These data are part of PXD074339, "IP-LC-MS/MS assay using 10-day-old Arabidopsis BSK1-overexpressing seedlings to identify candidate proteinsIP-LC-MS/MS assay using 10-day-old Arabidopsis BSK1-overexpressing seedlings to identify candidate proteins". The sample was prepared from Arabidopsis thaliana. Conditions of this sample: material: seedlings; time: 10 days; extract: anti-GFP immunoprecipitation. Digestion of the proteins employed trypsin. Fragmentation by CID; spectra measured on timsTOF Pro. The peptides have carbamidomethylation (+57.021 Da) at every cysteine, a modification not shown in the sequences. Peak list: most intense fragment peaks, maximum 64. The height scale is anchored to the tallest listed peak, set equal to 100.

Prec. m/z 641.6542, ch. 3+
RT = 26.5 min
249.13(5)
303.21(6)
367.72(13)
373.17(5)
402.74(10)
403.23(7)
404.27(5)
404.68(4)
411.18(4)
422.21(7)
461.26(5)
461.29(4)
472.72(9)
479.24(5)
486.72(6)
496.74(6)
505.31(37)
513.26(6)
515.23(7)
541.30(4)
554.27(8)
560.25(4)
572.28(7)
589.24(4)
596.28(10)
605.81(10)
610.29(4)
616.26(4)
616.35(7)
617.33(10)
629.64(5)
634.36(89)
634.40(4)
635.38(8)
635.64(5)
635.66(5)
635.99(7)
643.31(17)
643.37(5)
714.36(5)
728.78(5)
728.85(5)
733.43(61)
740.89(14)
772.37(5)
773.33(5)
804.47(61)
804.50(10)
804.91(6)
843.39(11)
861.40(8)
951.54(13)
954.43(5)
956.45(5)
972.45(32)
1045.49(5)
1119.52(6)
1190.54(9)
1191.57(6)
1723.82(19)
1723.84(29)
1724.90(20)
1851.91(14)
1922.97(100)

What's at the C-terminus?
Residue: arginine (R).

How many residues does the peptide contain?
Its length is 17 residues.

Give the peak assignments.
1922.97 parent+
634.36 y5+
804.47 y7+
733.43 y6+
505.31 y4+
972.45 b9+
1723.82 y15+
643.31 b6+
1851.91 y16+
951.54 y8+
843.39 b8+
617.33 y5-NH3+
402.74 y7++
1190.54 b11+
554.27 b5-H2O+
422.21 b8++
616.35 y5-H2O+
635.99 parent-NH3+++
572.28 b5+
303.21 y2+
804.91 y14++
1119.52 b10+
486.72 b9++
404.27 y3+
954.43 b9-H2O+
714.36 b7+
635.66 parent-H2O+++
560.25 b10++

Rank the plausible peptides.
AKDEQAAEEFAVETTKR (99%)

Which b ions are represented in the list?
b5, b6, b7, b8, b9, b10 and b11.

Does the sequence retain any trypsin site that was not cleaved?
Yes, 2; the enzyme did not cut after K2 and K16.